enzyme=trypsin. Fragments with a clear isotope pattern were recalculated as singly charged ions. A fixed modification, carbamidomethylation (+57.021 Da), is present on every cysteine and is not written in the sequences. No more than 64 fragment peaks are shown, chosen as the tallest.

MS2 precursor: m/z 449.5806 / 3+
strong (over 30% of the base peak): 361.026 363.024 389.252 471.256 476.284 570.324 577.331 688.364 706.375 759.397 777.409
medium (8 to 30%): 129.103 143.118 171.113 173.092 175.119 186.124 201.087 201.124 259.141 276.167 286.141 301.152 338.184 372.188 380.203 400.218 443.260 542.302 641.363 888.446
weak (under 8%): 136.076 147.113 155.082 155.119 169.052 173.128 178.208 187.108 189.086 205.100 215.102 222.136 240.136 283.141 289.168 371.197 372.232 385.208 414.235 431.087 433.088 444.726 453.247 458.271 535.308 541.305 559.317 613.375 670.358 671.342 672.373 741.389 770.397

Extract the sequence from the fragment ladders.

The precursor at m/z 449.5806, charge 3+, has a neutral mass of 1345.720 Da.

y ladder (C-terminus first), start = water + proton (19.018):
y1 175.119: +156.101 = R
y2 276.167: +101.048 = T
y3 389.252: +113.085 = L/I
y4 476.284: +87.032 = S
y5 577.331: +101.047 = T
y6 706.375: +129.044 = E
y7 777.409: +71.034 = A
Interval from the last y ion to the full peptide (MH+): 569.32 = residues left unassigned

b series, read from the N-terminus, starting from a proton (1.007):
b2 186.124: +185.117 = a gap that could be G + K
b3 301.152: +115.028 = D
b4 400.218: +99.066 = V
b5 471.256: +71.038 = A
b6 570.324: +99.068 = V
b7 641.363: +71.039 = A
b8 770.397: +129.034 = E

Sequence with mass gaps: [185.117]DVAVAETSLTR. L is written for L/I.

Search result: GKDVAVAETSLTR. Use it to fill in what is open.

Gap 185.117 -> GK (185.116)
Whole peptide: calculated 1345.720 Da, measured 1345.720.

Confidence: 99%
Identified fragments: 143.118 -> int. VA-CO, 171.113 -> int. VA, 173.092 -> int. AE-CO, 173.128 -> int. SL-CO, 175.119 -> y1, 186.124 -> b2, 187.108 -> int. DV-CO, 189.086 -> int. TS, 201.087 -> int. AE, 201.124 -> int. SL, 215.102 -> int. DV, 259.141 -> y2-NH3, 276.167 -> y2, 283.141 -> b3-H2O, 286.141 -> int. DVA, 289.168 -> y5²⁺, 301.152 -> b3, 380.203 -> y7-H2O²⁺, 385.208 -> int. DVAV, 389.252 -> y3, 400.218 -> b4, 414.235 -> int. KDVA, 443.260 -> a5, 453.247 -> b5-H2O, 458.271 -> y4-H2O, 471.256 -> b5, 476.284 -> y4, 559.317 -> y5-H2O, 570.324 -> b6, 577.331 -> y5, 641.363 -> b7, 688.364 -> y6-H2O, 706.375 -> y6, 759.397 -> y7-H2O, 770.397 -> b8, 777.409 -> y7